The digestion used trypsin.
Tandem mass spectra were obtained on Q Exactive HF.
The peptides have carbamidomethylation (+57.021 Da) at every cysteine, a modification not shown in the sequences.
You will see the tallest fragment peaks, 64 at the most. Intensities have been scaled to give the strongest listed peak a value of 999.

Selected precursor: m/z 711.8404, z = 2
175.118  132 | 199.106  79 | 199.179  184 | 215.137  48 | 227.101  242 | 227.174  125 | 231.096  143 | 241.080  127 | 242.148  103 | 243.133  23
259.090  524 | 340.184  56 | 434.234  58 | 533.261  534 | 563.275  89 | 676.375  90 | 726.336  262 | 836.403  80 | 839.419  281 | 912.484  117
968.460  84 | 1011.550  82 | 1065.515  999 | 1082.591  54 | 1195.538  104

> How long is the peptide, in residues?
Residues: 12.

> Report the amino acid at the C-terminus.
R (arginine).

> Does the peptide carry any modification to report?
None to report.

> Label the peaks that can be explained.
175.118 (y1 +R); 434.234 (y4 +SAT); 563.275 (y5 +E); 726.336 (y6 +Y); 839.419 (y7 +L); 968.460 (y8 +E); 1065.515 (y9 +P); 533.261 (y9 2+); 259.090 (b2 +EE); 241.080 (b2-H2O); 231.096 (a2); 199.106 (internal-PE-CO); 215.137 (internal-EL-CO); 227.101 (internal-PE); 243.133 (internal-EL); 340.184 (internal-PEL)

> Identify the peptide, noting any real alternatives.
1) EEVPELYESATR (confidence 99%)

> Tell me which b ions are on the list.
b2.

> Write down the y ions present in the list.
y1, y4, y5, y6, y7, y8 and y9.

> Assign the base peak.
That peak, m/z 1065.515, is y9: the last 9 residues (PELYESATR), charge 1+.

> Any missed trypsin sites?
No site was missed.